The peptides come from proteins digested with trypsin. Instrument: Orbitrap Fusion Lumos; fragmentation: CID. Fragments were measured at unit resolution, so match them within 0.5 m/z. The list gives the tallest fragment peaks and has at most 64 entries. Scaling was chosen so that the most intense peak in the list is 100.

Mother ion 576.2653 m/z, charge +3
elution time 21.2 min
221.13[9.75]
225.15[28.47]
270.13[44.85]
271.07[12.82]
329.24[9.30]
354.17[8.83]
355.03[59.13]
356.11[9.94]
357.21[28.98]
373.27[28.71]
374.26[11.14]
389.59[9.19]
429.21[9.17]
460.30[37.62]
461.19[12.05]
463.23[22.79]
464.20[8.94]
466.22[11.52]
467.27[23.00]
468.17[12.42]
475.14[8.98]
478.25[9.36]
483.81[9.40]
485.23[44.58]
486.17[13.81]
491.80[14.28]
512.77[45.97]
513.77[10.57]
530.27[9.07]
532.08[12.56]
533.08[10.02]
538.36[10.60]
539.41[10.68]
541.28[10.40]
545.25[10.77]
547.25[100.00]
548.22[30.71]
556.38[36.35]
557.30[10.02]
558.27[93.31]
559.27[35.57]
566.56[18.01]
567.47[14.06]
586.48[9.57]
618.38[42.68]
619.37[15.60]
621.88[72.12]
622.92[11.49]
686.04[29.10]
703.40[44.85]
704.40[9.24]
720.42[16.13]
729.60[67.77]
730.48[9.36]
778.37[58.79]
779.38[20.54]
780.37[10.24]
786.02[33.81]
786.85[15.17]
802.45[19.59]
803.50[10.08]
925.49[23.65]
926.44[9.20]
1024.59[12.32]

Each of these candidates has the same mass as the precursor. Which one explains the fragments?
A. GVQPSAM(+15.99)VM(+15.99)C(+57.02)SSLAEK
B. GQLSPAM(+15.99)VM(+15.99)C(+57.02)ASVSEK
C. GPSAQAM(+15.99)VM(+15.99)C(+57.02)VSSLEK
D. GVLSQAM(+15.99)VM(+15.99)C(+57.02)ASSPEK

GVLSQAM(+15.99)VM(+15.99)C(+57.02)ASSPEK, listed as D. Matched b and y ions per candidate: 3 for A, 4 for B, 3 for C and 21 for D.

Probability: 99%
Labelled peaks: 373.27 = y3 +PEK; 460.30 = y4 +S; 547.25 = y5 +S; 618.38 = y6 +A; 778.37 = y7 +C(+57.02); 925.49 = y8 +M(+15.99); 463.23 = y8^2; 1024.59 = y9 +V; 512.77 = y9^2; 586.48 = y10^2 +M(+15.99); 621.88 = y11^2 +A; 686.04 = y12^2 +Q; 729.60 = y13^2 +S; 786.02 = y14^2 +L; 270.13 = b3 +GVL; 357.21 = b4 +S; 485.23 = b5 +Q; 556.38 = b6 +A; 703.40 = b7 +M(+15.99); 802.45 = b8 +V; 530.27 = y5-17; 467.27 = b5-18; 538.36 = b6-18; 466.22 = b9-18^2; 329.24 = a4; 461.19 = y4 iso1; 486.17 = b5 iso1; 548.22 = y5 iso1; 557.30 = b6 iso1; 619.37 = y6 iso1; 704.40 = b7 iso1; 779.38 = y7 iso1; 803.50 = b8 iso1; 926.44 = y8 iso1